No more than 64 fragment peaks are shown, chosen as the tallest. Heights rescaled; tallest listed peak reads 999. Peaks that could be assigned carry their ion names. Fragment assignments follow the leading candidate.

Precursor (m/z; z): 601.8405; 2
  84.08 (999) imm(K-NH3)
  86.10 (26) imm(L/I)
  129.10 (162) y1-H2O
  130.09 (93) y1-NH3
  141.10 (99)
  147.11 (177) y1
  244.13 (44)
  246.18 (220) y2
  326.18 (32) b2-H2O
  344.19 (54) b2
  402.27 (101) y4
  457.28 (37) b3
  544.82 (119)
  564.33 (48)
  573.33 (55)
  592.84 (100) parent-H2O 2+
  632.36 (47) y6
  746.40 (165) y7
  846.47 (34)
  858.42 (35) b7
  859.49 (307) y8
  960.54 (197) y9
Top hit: K[GG]TLNTEGVVK [0.99]
Elemental formula: C51H91N15O18
Theoretical neutral mass: 1201.6667 Da
Precursor error: -0.2 ppm
Intensity explained: 87%
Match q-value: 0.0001

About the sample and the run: The analysed material came from Mus musculus. Proteins were digested with trypsin. Acquired on Q Exactive with HCD.